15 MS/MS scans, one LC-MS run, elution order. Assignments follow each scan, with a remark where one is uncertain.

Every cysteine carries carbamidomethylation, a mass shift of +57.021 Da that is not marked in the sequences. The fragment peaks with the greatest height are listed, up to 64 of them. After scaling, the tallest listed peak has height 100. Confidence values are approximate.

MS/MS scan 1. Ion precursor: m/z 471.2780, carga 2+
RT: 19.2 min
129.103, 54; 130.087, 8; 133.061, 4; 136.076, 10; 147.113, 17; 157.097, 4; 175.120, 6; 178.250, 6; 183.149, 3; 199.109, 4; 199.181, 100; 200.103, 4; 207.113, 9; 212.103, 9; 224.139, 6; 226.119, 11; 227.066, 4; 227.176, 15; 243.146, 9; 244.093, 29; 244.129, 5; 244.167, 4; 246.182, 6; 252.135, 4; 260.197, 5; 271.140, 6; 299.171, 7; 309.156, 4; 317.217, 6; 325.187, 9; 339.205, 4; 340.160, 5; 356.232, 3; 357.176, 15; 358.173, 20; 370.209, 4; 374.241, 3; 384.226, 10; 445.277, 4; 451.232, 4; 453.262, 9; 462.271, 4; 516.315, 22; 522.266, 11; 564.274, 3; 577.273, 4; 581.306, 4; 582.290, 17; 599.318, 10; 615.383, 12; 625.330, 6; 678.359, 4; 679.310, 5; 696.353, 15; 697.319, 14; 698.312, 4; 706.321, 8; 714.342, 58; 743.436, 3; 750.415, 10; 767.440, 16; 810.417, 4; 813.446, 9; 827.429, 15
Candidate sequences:
  GVST[Dehydrated]VAQAVK (confidence 80%)
  GVS[Dehydrated]TVAQAVK (confidence 10%)
Annotation (best match): 129.103 [a2] | 130.087 [y1-17] | 147.113 [y1] | 157.097 [b2] | 226.119 [b3-18] | 244.129 [b3] | 246.182 [y2] | 271.140 [internal AQA] | 299.171 [internal VAQ] | 309.156 [b4-18] | 317.217 [y3] | 370.209 [internal VAQA] | 384.226 [y8-18(2+)] | 445.277 [y4] | 462.271 [p-18(2+)] | 516.315 [y5] | 615.383 [y6] | 625.330 [b7] | 678.359 [b8-18] | 767.440 [y8-18]

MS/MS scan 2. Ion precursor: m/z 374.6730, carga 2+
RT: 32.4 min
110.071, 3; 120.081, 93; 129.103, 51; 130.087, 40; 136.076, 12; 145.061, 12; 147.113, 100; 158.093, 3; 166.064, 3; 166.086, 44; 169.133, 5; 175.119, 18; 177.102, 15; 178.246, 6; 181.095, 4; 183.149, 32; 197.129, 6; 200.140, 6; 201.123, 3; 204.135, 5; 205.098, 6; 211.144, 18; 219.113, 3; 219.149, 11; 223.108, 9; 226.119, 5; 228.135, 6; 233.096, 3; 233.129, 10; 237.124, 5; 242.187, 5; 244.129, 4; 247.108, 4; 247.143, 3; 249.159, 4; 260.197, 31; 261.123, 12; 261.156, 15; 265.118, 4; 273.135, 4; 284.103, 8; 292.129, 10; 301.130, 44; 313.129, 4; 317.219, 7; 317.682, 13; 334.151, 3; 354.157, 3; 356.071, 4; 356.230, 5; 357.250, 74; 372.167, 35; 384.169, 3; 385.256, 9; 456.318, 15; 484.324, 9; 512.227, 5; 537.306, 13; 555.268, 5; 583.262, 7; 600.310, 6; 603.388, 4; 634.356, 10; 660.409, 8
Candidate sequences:
  YHAPGGF (confidence 95%)
Annotation: 110.071 [immonium H] | 120.081 [immonium F] | 136.076 [immonium Y] | 166.086 [y1] | 205.098 [y2-18] | 223.108 [y2] | 226.119 [internal APG] | 273.135 [a2] | 301.130 [b2] | 354.157 [b3-18] | 372.167 [b3] | 555.268 [a6] | 583.262 [b6]

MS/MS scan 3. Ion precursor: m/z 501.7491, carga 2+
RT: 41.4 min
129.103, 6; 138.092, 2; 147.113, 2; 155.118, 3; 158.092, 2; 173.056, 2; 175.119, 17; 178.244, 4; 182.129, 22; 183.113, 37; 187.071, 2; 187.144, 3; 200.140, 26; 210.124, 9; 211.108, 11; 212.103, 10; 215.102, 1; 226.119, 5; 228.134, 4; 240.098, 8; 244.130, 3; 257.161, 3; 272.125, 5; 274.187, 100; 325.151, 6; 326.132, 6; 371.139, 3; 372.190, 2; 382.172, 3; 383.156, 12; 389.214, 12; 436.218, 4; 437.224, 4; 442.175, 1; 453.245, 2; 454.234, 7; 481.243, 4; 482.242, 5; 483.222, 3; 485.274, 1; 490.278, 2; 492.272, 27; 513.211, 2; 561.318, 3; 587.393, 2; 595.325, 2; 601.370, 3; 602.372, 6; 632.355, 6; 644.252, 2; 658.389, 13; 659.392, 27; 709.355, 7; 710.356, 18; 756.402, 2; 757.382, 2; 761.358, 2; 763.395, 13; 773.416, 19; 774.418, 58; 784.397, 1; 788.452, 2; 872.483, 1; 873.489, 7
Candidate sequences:
  QE[Dehydrated]MAAMLAR (confidence 40%)
Annotation: 158.092 [y1-17] | 175.119 [y1] | 212.103 [a2] | 240.098 [b2] | 371.139 [b3] | 442.175 [b4] | 490.278 [y4] | 513.211 [b5] | 561.318 [y5] | 632.355 [y6] | 644.252 [b6] | 763.395 [y7]

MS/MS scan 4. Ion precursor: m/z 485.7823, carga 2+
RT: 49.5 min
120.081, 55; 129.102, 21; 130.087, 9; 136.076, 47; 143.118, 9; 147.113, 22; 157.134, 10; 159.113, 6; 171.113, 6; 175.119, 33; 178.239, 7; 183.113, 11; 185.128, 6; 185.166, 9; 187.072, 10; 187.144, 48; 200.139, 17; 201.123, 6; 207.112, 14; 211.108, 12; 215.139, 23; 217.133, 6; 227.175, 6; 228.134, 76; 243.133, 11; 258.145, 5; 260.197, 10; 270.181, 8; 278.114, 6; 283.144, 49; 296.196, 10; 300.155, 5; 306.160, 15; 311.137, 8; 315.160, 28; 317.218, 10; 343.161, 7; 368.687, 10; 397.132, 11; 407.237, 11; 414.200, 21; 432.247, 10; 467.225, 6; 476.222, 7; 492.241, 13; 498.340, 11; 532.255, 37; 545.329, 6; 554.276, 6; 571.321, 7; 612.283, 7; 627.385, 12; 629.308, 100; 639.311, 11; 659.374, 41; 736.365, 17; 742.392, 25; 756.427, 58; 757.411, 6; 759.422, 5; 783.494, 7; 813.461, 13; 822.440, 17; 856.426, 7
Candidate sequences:
  TLEEIRPI (confidence 50%)
Annotation: 187.144 [a2] | 215.139 [b2] | 498.340 [y4] | 627.385 [y5] | 756.427 [y6] | 822.440 [b7-17]

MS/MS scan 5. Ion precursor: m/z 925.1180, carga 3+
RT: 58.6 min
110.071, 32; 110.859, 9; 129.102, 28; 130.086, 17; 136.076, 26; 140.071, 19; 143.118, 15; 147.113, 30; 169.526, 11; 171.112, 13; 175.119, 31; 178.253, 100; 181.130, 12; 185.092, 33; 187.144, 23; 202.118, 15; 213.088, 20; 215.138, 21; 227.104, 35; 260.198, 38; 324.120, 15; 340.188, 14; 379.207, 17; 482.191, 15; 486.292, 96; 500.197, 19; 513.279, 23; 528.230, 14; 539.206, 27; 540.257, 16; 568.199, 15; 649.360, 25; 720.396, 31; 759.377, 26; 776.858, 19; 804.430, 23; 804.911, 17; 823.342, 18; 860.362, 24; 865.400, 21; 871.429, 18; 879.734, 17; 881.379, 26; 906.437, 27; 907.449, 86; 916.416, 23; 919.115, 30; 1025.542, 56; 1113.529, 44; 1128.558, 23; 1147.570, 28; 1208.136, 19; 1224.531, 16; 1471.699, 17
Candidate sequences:
  QTEGTGINVYTHGEM[Oxidation]LPAHAYPELK isolated at M+1 (confidence 90%)
Annotation: 110.071 [immonium H] | 129.102 [y1-18] | 130.086 [y1-17] | 136.076 [immonium Y] | 147.113 [y1] | 202.118 [a2] | 213.088 [b2-17] | 260.198 [y2] | 340.188 [internal PEL] | 486.292 [y4] | 500.197 [b5-17] | 513.279 [y9(2+)] | 540.257 [internal PAHAY] | 649.360 [y5] | 720.396 [y6] | 804.911 [y14(2+)] | 865.400 [b16-18(2+)] | 919.115 [p-17(3+)] | 1025.542 [y9] | 1128.558 [y20(2+)] | 1471.699 [y13]

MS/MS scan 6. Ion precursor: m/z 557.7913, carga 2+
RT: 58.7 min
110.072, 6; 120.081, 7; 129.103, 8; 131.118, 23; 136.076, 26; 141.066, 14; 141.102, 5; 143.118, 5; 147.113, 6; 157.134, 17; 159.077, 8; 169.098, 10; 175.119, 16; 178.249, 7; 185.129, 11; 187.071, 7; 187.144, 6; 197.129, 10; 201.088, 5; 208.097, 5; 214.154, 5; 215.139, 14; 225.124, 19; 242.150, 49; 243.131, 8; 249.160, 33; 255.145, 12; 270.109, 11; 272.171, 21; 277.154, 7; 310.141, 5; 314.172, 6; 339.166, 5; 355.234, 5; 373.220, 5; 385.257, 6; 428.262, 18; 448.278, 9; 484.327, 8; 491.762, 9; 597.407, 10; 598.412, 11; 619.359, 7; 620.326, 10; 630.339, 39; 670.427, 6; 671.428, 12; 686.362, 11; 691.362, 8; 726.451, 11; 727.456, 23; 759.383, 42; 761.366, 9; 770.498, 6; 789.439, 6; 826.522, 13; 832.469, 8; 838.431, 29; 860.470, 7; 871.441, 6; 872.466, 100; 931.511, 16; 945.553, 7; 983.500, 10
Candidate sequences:
  YIFAGN[Deamidated]TSLK (confidence 75%)
Annotation: 120.081 [immonium F] | 129.103 [y1-18] | 136.076 [immonium Y] | 147.113 [y1] | 249.160 [a2] | 277.154 [b2] | 448.278 [y4] | 620.326 [y6] | 691.362 [y7] | 838.431 [y8]

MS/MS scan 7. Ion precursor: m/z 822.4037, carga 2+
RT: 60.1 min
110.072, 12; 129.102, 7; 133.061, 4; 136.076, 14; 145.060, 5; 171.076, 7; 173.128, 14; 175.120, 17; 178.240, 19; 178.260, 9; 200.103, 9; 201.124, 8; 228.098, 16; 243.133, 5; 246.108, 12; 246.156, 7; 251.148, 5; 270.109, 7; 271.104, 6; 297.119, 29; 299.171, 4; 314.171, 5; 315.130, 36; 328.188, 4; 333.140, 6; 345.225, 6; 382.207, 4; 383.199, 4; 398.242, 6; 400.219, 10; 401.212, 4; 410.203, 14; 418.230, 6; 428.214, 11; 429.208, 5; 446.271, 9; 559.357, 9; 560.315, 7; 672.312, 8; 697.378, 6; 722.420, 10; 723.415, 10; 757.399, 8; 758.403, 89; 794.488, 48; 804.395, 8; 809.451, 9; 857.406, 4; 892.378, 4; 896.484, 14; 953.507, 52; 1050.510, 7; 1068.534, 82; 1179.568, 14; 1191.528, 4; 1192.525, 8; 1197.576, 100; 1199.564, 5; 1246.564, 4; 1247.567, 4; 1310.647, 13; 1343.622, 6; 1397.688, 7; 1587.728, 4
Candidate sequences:
  SGTSIEN[Deamidated]GSSYLTVAR isolated at M+1 (confidence 90%)
Annotation: 136.076 [immonium Y] | 145.060 [b2] | 173.128 [internal SI-28] | 175.120 [y1] | 201.124 [internal SI] | 228.098 [b3-18] | 243.133 [internal IE] | 246.108 [b3] | 246.156 [y2] | 315.130 [b4-18] | 333.140 [b4] | 345.225 [y3] | 428.214 [b5-18] | 446.271 [y4] | 559.357 [y5] | 722.420 [y6] | 809.451 [y7] | 896.484 [y8] | 953.507 [y9] | 1068.534 [y10] | 1179.568 [y11-18] | 1197.576 [y11] | 1310.647 [y12] | 1397.688 [y13]

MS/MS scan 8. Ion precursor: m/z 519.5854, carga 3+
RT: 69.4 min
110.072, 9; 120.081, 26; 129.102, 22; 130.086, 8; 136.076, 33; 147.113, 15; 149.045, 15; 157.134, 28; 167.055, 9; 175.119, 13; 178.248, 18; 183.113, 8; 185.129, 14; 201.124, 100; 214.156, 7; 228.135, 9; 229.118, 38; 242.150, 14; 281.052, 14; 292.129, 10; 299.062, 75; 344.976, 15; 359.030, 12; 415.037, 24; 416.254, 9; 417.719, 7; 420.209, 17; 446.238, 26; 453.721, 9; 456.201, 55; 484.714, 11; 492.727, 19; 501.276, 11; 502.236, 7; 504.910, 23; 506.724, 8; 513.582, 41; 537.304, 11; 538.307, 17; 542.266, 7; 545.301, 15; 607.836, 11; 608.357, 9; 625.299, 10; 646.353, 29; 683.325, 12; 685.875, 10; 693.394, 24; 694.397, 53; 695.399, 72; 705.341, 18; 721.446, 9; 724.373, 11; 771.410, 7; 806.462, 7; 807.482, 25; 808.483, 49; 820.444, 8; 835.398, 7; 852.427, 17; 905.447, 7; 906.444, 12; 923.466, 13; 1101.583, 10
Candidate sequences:
  FGVNIIGGDTVSSPR with a calcium ion in place of two protons (+37.947 Da) (unlocalised) (confidence 40%)
Annotation: 120.081 [immonium F] | 175.119 [y1] | 446.238 [y4] | 513.582 [p-18(3+)] | 545.301 [y5] | 646.353 [y6] | 705.341 [y14(2+)]

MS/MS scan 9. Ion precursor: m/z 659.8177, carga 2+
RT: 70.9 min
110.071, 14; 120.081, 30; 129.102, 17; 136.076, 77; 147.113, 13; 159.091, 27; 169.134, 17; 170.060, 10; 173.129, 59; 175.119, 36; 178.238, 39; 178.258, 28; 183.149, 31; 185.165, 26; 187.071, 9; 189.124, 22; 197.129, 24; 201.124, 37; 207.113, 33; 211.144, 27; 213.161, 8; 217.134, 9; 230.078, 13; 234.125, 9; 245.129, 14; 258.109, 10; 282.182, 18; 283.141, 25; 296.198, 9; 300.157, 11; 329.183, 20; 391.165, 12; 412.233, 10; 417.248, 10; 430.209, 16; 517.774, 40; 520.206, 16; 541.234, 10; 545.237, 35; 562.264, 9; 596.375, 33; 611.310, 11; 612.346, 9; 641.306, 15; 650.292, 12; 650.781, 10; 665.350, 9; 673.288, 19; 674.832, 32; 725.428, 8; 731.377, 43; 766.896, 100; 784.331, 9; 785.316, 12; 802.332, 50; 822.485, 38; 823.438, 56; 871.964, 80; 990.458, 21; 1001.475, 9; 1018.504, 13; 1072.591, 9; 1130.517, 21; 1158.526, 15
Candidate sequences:
  SIQPGQFDQEIG (confidence 70%)
Annotation: 120.081 [immonium F] | 173.129 [a2] | 189.124 [y2] | 201.124 [b2] | 300.157 [y3-18] | 329.183 [b3] | 611.310 [b6] | 990.458 [y9] | 1001.475 [b9] | 1130.517 [b10]

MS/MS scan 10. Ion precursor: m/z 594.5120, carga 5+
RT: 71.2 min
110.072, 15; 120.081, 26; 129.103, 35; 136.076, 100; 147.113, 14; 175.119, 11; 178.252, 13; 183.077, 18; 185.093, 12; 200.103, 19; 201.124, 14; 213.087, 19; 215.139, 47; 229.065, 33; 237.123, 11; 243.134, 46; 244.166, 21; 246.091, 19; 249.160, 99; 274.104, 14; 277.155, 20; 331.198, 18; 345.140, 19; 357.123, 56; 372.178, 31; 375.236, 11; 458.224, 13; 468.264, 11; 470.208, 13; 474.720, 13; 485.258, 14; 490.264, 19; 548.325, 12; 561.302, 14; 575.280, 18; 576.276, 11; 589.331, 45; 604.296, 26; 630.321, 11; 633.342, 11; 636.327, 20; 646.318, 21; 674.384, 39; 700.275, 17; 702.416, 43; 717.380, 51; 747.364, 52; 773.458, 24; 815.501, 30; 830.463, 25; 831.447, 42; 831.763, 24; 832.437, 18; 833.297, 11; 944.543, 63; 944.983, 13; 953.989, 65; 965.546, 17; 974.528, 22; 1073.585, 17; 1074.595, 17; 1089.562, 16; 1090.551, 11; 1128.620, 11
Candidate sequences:
  YIAQTNELKPGGTSIEHYADVLVHSPK isolated at M+1 (confidence 90%)
Annotation: 110.072 [immonium H] | 129.103 [y1-18] | 136.076 [immonium Y] | 147.113 [y1] | 244.166 [y2] | 249.160 [a2] | 277.155 [b2] | 331.198 [y3] | 345.140 [internal TNE] | 458.224 [internal TNEL] | 468.264 [y4] | 633.342 [y11(2+)] | 636.327 [y18(3+)] | 831.447 [y23(3+)] | 944.983 [y18-18(2+)] | 953.989 [y18(2+)] | 965.546 [y9] | 1074.595 [y20(2+)] | 1128.620 [y10]

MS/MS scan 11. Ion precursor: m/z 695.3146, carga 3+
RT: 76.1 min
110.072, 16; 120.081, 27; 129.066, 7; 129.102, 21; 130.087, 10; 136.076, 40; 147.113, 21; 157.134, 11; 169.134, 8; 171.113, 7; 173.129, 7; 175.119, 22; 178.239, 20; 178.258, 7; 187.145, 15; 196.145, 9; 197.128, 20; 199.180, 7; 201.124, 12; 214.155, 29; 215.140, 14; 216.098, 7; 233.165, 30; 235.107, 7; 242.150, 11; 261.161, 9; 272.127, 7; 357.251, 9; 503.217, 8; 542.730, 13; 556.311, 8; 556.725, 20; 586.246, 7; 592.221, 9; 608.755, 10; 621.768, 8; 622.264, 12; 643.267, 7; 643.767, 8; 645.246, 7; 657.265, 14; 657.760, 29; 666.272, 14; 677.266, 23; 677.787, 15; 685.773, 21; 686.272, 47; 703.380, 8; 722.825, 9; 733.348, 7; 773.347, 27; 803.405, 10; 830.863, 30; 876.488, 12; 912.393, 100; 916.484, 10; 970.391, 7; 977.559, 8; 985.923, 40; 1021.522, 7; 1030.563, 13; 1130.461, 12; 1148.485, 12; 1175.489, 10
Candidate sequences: unknown

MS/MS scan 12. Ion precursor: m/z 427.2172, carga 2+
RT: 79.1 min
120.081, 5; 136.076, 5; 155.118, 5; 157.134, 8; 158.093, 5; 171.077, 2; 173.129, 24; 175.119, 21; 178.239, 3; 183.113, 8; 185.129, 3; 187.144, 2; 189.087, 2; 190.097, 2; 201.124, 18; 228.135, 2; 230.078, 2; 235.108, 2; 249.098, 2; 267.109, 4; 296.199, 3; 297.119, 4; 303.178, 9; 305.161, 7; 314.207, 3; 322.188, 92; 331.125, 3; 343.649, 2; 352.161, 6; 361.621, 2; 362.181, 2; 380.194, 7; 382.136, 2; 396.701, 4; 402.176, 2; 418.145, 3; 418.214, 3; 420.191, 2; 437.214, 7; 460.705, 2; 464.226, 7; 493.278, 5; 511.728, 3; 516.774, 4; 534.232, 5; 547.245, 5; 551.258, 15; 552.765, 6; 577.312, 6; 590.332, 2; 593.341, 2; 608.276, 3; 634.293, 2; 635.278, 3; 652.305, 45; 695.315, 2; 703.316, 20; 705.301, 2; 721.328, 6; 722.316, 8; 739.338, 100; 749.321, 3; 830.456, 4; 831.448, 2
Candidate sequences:
  ISTNDFR isolated at M+1 (confidence 99%)
Annotation: 120.081 [immonium F] | 158.093 [y1-17] | 171.077 [internal ST-18] | 173.129 [a2] | 175.119 [y1] | 183.113 [b2-18] | 189.087 [internal ST] | 201.124 [b2] | 230.078 [internal ND] | 305.161 [y2-17] | 322.188 [y2] | 331.125 [internal TND] | 420.191 [y3-17] | 437.214 [y3] | 534.232 [y4-17] | 551.258 [y4] | 634.293 [y5-18] | 635.278 [y5-17] | 652.305 [y5] | 721.328 [y6-18] | 722.316 [y6-17] | 739.338 [y6]

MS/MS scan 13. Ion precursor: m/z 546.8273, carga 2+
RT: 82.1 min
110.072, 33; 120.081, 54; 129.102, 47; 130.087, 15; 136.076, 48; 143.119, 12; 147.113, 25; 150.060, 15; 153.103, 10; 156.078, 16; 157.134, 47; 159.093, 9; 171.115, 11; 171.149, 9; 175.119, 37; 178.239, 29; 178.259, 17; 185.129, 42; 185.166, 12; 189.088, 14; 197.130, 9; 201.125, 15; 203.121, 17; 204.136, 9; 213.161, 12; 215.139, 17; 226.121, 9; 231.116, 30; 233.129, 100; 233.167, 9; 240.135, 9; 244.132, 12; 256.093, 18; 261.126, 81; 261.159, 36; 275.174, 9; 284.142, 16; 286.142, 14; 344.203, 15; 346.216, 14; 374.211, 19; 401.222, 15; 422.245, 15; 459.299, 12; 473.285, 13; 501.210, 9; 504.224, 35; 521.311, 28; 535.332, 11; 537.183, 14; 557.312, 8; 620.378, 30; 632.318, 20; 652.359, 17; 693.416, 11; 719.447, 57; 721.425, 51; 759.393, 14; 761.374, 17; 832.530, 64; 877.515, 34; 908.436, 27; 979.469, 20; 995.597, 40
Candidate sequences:
  PYIVVFLNK (confidence 99%)
Annotation: 120.081 [immonium F] | 129.102 [y1-18] | 130.087 [y1-17] | 136.076 [immonium Y] | 147.113 [y1] | 185.166 [internal IV-28] | 213.161 [internal IV] | 233.129 [a2] | 244.132 [y2-17] | 261.126 [b2] | 261.159 [y2] | 346.216 [a3] | 374.211 [b3] | 459.299 [internal IVVF] | 473.285 [b4] | 521.311 [y4] | 620.378 [y5] | 719.447 [y6] | 832.530 [y7] | 995.597 [y8]

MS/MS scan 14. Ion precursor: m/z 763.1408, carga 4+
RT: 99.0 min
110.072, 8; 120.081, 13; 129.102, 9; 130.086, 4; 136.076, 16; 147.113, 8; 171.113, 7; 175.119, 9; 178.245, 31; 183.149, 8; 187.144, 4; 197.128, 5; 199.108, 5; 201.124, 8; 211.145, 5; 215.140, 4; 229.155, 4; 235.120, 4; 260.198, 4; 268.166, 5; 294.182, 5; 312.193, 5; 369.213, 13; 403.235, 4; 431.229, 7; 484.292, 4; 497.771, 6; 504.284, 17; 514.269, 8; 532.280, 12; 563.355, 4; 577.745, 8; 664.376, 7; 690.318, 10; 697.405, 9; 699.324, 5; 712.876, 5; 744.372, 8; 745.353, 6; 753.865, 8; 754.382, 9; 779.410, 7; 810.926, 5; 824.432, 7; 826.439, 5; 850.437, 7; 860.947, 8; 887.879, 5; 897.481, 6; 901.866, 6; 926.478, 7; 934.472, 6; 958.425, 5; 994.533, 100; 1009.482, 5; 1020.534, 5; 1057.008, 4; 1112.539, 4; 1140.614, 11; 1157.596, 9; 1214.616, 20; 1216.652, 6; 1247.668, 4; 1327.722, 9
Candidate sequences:
  DLPHTFILDEFTINDHPEHIAAAIYR isolated at M+1 (confidence 90%)
Annotation: 110.072 [immonium H] | 120.081 [immonium F] | 136.076 [immonium Y] | 175.119 [y1] | 201.124 [a2] | 664.376 [y6] | 745.353 [y13-17(2+)] | 753.865 [y13(2+)] | 824.432 [b7] | 860.947 [y15(2+)] | 897.481 [y8-17] | 934.472 [y16(2+)] | 1140.614 [y10]

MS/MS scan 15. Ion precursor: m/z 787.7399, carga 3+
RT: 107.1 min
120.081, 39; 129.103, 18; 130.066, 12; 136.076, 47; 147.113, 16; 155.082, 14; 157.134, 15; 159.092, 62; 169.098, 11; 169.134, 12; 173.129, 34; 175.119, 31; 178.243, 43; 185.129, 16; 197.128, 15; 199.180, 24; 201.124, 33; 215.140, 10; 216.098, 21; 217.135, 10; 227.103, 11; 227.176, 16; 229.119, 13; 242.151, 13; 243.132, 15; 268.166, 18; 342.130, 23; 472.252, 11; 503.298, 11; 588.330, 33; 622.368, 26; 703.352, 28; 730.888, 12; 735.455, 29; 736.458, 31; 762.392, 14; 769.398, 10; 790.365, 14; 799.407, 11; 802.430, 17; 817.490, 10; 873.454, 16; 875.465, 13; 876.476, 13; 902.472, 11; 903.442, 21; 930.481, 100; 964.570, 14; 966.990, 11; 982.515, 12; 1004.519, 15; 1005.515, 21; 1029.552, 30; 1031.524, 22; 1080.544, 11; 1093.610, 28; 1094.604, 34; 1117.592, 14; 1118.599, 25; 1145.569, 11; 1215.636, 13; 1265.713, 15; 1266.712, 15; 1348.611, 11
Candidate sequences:
  SQPVAITDGIYWVGAVDWNIR isolated at M+1 (confidence 99%)
Annotation: 136.076 [immonium Y] | 159.092 [immonium W] | 175.119 [y1] | 216.098 [b2] | 268.166 [internal PVA] | 588.330 [y4] | 703.352 [y5] | 802.430 [y6] | 873.454 [y7] | 930.481 [y8] | 982.515 [b10] | 1029.552 [y9] | 1117.592 [a11] | 1118.599 [a11 M+1] | 1145.569 [b11] | 1215.636 [y10]

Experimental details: organism=Moorella thermoacetica ATCC 39073. Experimental condition: strain: ATCC 39073. The sample was digested using trypsin. Instrument: Orbitrap Fusion Lumos, HCD.